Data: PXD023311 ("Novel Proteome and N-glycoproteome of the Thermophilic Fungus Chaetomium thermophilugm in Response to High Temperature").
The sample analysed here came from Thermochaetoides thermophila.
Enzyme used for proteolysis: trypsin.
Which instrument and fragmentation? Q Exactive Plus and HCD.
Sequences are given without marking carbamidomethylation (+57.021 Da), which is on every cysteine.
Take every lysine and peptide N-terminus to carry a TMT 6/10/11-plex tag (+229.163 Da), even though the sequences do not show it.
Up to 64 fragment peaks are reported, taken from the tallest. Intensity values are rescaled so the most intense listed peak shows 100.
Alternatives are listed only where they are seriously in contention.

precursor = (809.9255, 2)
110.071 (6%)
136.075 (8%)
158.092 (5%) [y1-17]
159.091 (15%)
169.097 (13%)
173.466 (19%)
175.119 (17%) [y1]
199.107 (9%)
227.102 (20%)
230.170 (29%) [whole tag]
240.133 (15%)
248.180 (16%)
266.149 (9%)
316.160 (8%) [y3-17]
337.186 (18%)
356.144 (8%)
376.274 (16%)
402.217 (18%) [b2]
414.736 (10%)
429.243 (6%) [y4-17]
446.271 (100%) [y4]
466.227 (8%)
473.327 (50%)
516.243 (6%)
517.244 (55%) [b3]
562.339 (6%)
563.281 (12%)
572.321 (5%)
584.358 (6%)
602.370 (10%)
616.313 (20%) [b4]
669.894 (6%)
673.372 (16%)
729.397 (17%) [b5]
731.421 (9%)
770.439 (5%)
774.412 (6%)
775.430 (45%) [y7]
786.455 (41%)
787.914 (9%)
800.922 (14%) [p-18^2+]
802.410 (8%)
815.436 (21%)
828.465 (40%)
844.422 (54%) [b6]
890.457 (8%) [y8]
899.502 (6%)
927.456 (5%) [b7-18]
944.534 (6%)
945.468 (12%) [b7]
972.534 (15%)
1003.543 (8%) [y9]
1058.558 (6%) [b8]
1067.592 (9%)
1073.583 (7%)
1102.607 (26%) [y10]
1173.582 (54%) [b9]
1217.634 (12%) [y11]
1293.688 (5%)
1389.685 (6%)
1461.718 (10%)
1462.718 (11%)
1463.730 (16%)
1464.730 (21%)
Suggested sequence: GDDVLDTIDLGTR, probability 0.99
PTMs: only the fixed ones
Elemental formula: C65[13C]4H116N17[15N]O26
Monoisotopic mass: 1617.8413 Da
Precursor mass error: -3.0 ppm
Bond coverage: 9 of 12
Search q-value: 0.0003
Observed mass: 1617.836 Da
Stretches of unproven order: G1-D2, L10-T12